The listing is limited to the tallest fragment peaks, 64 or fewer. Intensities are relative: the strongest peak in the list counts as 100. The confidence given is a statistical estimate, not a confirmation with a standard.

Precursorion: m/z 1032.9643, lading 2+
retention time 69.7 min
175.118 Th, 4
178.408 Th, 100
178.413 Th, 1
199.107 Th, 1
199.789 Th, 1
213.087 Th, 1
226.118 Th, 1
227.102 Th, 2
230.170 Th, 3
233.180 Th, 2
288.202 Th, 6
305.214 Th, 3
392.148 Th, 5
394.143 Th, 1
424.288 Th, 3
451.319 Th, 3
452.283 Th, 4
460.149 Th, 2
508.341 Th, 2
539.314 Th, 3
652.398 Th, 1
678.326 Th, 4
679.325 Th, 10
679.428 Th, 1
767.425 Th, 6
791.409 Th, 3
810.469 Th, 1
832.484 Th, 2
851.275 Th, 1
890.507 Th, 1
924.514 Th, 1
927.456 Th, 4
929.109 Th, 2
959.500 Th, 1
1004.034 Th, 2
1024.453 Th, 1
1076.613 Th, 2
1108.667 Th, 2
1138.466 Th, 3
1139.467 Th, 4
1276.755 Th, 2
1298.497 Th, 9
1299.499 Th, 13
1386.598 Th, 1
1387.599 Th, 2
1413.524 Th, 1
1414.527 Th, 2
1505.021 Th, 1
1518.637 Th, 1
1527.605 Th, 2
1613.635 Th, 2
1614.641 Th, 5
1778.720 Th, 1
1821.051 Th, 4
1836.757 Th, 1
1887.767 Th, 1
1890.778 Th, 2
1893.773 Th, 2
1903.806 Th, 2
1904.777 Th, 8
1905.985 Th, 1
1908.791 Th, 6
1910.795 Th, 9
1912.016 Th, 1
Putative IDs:
1. (tmtpro)-FSLDC(cam)PSC(cam)DMMELR (0.99)
Modifications: a TMTpro tag on the N-terminus, carbamidomethylation on C5 and carbamidomethylation on C8; Monoisotopic mass: 2063.9109 Da; Error: +1.5 ppm; Cleavages seen: 8 of 13; From protein: Cell division cycle and apoptosis regulator protein 1 (CCAR1, Q8IX12); Residues whose order the peaks leave open: P6-D9, M10-E12
Interpreted peaks: y1 = 175.118, y2 = 288.202, intact tag = 305.214, a1 = 424.288, b1 = 452.283, int DC(cam)PS = 460.149, b2 = 539.314, b3 = 652.398, y5 = 679.325, b4 = 767.425, b5 = 927.456, p-17(2+) = 1024.453, y9 = 1138.466, y9 iso1 = 1139.467, y10 = 1298.497, y10 iso1 = 1299.499, b9 = 1386.598, y11 = 1413.524, y13 = 1613.635

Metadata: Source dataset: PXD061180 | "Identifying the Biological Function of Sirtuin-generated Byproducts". The sample comes from Homo sapiens. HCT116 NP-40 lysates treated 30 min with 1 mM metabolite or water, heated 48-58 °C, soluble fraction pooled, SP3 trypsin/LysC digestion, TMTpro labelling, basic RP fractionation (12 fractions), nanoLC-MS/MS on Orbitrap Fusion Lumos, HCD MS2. Recorded for this sample: strain: HCT116; material: cell lysate; extract: soluble fraction after 48-58 °C heat gradient; multiplexed treatments: water control, O-acetyl-ADP-ribose, ADP-ribose, nicotinamide, NAD, AMP (1 mM each). The protease here was trypsin. Acquisition: HCD on Orbitrap Fusion Lumos.